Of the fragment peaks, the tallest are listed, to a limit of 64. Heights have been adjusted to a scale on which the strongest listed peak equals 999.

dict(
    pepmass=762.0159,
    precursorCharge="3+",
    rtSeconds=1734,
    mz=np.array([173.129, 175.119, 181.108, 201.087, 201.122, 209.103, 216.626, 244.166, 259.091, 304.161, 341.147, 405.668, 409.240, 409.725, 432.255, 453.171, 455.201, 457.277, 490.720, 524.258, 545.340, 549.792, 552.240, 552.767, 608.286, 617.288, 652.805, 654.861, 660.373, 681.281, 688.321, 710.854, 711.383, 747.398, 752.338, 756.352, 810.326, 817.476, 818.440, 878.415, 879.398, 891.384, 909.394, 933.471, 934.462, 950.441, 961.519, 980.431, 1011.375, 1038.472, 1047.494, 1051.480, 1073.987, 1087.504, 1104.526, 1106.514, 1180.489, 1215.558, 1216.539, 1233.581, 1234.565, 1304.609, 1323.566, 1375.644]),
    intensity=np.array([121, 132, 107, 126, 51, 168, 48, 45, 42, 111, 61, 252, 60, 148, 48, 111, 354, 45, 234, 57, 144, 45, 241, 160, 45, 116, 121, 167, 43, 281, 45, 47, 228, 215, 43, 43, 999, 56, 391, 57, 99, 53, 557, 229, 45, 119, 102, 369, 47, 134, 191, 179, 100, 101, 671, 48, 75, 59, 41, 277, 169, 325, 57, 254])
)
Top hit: HADEVEEVAAEGNDASDLKER (confidence 99%)
Modifications: none | Elemental formula: C92H146N28O40 | Bond coverage: 19 of 20 | Observed mass: 2283.026 Da
Annotated peaks: 175.119 is y1 | 181.108 is a2 | 201.087 is AE internal | 209.103 is b2 | 259.091 is EE internal | 304.161 is y2 | 341.147 is b6++ | 405.668 is b7++ | 409.725 is y7++ | 432.255 is y3 | 453.171 is b4 | 455.201 is b8++ | 490.720 is b9++ | 524.258 is y9++ | 545.340 is y4 | 552.240 is b5 | 552.767 is y10++ | 608.286 is y11-H2O++ | 617.288 is y11++ | 652.805 is y12++ | 660.373 is y5 | 681.281 is b6 | 688.321 is y13++ | 747.398 is y6 | 810.326 is b7 | 818.440 is y7 | 891.384 is b8-H2O | 909.394 is b8 | 933.471 is y8 | 980.431 is b9 | 1038.472 is y19++ | 1047.494 is y9 | 1051.480 is b10 | 1073.987 is y20++ | 1087.504 is y10-NH3 | 1104.526 is y10 | 1215.558 is y11-H2O | 1216.539 is y11-NH3 | 1233.581 is y11 | 1304.609 is y12 | 1375.644 is y13

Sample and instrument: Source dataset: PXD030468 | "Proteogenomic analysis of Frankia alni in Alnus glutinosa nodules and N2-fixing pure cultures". Taxon: Frankia alni. Enzyme: trypsin. Instrument of acquisition: Q Exactive HF.